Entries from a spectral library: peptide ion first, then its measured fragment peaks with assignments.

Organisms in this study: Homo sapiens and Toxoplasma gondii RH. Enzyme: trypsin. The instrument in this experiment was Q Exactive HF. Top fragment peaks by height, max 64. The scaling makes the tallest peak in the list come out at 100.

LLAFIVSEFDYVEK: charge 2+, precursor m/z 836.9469
(120.0813,14%) = Imm-F
(136.0759,4%) = Imm-Y
(159.0917,9%)
(175.1196,10%)
(201.1237,4%)
(215.1392,5%)
(227.1761,18%) = b2
(233.1652,5%)
(258.1452,4%) = y2-H2O
(261.1578,6%)
(272.1723,7%)
(298.2114,14%) = b3
(332.1971,9%) = int(LAF)
(362.1376,4%)
(373.1837,6%)
(375.2222,5%) = y3
(417.2859,5%) = a4
(435.2327,9%)
(445.2817,6%) = b4
(461.1738,5%)
(479.1712,4%)
(481.2865,5%)
(515.2141,5%)
(538.2874,14%) = y4
(555.2945,5%)
(587.3574,40%)
(589.2708,34%)
(594.2570,9%)
(610.2828,6%)
(617.3074,14%)
(653.3154,13%) = y5
(688.3378,33%) = y11(2+)
(695.3876,16%)
(700.4400,48%)
(741.3082,13%)
(751.3884,9%)
(757.3436,12%)
(783.3802,22%)
(801.4047,17%)
(813.5157,41%)
(819.4238,17%)
(823.3710,12%)
(851.3953,12%)
(857.4128,11%)
(869.3928,14%)
(888.4496,39%)
(893.4545,13%)
(899.4759,25%)
(914.4678,62%)
(917.5200,52%)
(924.3978,21%)
(926.6028,64%)
(929.4235,19%) = y7
(932.4216,16%)
(948.4407,14%)
(997.4575,59%)
(1013.5129,82%)
(1016.4544,73%) = y8
(1027.5551,15%)
(1048.4845,46%)
(1112.5872,89%)
(1115.5345,100%) = y9
(1175.5945,22%)
(1225.6868,66%)
Match confidence: 0.99